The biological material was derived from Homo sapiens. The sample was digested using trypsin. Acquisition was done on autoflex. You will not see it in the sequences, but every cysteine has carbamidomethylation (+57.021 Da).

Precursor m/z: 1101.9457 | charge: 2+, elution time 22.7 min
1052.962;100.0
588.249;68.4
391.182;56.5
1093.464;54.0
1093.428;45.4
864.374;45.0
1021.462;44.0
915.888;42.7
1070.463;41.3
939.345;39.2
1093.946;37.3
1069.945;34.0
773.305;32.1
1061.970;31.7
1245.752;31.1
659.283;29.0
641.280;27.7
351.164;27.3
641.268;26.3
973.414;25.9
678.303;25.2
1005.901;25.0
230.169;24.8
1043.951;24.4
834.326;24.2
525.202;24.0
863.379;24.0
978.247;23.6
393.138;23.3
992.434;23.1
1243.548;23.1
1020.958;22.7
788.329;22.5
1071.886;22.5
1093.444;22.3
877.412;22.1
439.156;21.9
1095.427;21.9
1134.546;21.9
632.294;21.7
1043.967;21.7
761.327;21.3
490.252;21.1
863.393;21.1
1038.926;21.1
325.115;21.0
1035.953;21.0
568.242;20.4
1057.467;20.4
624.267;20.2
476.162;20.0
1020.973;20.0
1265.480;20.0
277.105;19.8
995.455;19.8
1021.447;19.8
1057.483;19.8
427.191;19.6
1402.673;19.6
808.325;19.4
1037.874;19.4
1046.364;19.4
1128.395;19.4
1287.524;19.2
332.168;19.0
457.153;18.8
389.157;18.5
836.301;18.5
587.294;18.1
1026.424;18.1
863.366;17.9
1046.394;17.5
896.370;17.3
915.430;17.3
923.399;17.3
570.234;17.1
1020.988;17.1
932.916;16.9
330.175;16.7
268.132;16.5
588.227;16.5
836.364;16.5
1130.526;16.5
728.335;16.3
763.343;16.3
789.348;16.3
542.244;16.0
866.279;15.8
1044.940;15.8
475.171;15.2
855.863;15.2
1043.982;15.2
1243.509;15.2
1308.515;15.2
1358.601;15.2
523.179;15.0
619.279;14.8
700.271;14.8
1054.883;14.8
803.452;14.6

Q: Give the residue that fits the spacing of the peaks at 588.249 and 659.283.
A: The peaks are 71.034 apart, matching alanine (A) with residue mass 71.037.

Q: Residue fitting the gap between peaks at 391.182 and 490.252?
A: The peaks are 99.070 apart, matching valine (V) with residue mass 99.068.

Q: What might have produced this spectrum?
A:
#1 EETDIAEQKS(ph)EPM(ox)EVDEK, 0.99

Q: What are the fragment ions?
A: 1052.962 (p-98^2+), 588.249 (b5), 391.182 (y3), 1093.946 (p-17^2+ isotope), 659.283 (b6), 641.280 (b6-18), 863.379 (y7), 992.434 (y8), 788.329 (b7), 1093.444 (p-17^2+), 1095.427 (y9-64), 490.252 (y4), 808.325 (y13^2+), 1287.524 (y10), 457.153 (b4-18), 570.234 (b5-18), 475.171 (b4), 855.863 (y14-18^2+)

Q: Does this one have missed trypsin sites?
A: 1 missed, following K9.

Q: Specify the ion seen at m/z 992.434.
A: What appears at m/z 992.434 is y8, namely the last 8 residues (EPMEVDEK), charge 1+.

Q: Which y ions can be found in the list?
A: y3, y4, y7, y8, y10 and y13.

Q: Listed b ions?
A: b4, b5, b6 and b7.